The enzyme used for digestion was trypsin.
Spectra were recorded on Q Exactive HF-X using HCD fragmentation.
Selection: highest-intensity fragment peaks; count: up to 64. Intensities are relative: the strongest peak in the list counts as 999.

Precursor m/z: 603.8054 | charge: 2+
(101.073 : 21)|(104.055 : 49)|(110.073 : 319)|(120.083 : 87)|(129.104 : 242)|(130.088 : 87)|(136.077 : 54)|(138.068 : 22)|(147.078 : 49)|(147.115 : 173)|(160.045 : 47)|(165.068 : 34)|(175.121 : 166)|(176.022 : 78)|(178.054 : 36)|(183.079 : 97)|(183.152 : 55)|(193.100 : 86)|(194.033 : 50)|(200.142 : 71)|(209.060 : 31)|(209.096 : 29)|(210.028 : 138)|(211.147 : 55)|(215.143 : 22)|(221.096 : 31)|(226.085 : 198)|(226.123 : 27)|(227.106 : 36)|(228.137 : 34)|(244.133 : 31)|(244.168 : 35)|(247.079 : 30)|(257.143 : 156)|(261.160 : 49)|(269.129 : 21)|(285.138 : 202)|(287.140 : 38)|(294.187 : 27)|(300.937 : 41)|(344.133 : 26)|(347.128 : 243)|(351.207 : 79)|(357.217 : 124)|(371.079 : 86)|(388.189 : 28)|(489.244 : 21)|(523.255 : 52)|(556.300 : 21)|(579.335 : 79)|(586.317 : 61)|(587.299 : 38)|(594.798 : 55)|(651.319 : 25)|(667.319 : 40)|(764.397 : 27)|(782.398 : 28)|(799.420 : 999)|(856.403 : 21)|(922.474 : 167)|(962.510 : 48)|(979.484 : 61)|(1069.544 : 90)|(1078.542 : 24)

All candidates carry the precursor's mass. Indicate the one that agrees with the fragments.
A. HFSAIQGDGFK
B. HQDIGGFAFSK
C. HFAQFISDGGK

A fits best. Count of matched b and y ions: 10 for A, 2 for B and 5 for C.

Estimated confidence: 99%
Assignments: 110.073: imm H; 129.104: y1-18; 285.138: b2; 147.115: y1; 922.474: y9; 257.143: a2; 1069.544: y10; 120.083: imm F; 130.088: y1-17; 351.207: y3; 594.798: prec-18^2; 523.255: y5; 667.319: b6-17; 294.187: y2; 764.397: y7; 651.319: y6; 101.073: imm Q; 856.403: b8; 556.300: b5